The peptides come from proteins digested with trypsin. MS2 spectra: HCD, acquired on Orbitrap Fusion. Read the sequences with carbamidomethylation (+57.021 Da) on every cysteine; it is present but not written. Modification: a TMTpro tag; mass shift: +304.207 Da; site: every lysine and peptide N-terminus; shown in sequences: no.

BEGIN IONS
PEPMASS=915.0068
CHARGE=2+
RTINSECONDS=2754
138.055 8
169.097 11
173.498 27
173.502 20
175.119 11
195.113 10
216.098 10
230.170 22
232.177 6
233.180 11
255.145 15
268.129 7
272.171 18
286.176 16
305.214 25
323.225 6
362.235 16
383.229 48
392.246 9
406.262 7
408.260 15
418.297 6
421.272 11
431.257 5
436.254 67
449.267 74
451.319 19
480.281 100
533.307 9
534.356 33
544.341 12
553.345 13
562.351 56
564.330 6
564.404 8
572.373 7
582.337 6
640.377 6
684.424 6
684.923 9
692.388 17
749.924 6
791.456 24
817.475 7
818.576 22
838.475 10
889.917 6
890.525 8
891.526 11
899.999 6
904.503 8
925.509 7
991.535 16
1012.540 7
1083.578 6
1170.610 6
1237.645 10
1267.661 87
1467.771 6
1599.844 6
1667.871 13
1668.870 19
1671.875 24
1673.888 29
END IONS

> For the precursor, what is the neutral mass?
M = (m/z − 1.00728) × 2 = 1827.999 Da.

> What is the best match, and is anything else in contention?
GSIPSASSPTSPALPR
Est. probability: 0.99

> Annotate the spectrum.
y1 175.12, y2 272.17, y5 553.35, y6 640.38, y8 838.48, y9 925.51, y10 1012.54, y11 1083.58, y12 1170.61, y13 1267.66, y15 1467.77, b1 362.24, b2 449.27, b3 562.35, b6 817.48, b7 904.50, b8 991.54, y2-NH3 255.15, b2-H2O 431.26, b3-H2O 544.34, a2 421.27, a3 534.36, intact tag 305.21

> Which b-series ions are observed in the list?
b1, b2, b3, b6, b7 and b8.

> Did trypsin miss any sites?
No missed sites.

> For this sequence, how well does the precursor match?
Calculation gives m/z 915.0080, hence an error of -1.3 ppm.

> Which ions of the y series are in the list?
y1, y2, y5, y6, y8, y9, y10, y11, y12, y13 and y15.